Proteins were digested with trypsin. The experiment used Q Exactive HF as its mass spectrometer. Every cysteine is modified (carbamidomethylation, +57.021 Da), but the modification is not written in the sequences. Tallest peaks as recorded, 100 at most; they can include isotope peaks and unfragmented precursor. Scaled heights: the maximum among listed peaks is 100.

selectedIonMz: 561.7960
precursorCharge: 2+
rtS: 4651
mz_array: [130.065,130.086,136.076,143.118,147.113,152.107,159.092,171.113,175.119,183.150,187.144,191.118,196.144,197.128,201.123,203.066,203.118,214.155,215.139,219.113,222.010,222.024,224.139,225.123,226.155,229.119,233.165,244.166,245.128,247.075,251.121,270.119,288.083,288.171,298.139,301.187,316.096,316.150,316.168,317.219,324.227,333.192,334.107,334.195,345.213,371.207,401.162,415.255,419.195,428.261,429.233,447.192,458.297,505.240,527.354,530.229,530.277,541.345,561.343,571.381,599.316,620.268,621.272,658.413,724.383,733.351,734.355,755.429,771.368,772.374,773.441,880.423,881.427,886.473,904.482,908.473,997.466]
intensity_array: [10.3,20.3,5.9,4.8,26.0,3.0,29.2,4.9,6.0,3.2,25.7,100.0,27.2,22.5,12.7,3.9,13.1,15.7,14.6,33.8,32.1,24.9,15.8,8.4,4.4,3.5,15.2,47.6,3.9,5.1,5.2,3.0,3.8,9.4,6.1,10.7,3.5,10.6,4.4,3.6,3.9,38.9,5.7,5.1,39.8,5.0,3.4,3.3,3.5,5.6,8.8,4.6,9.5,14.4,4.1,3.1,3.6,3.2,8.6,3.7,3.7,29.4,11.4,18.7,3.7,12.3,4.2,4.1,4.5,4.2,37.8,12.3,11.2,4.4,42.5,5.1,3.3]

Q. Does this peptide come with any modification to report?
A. None to report.

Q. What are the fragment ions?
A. 191.118 a2 | 244.166 y2 | 904.482 y8 | 345.213 y3 | 773.441 y7 | 219.113 b2 | 147.113 y1 | 187.144 internal IT-CO | 197.128 internal IT-H2O | 130.086 y1-NH3 | 658.413 y6 | 215.139 internal IT | 201.123 internal SL | 316.150 internal DSL | 458.297 y4 | 429.233 internal DSLI | 298.139 internal DSL-H2O | 334.107 internal MDS | 247.075 internal MD | 447.192 internal MDSL | 886.473 y8-H2O | 226.155 y2-H2O | 755.429 y7-H2O | 203.066 internal DS | 571.381 y5 | 316.096 internal MDS-H2O | 415.255 internal SLIT

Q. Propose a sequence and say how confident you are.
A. {"AFMDSLITPK": "99%"}

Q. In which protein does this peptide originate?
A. D-tagatose-1,6-bisphosphate aldolase subunit gatY (KK1_011726, A0A151TEK4), residues 1270 to 1279.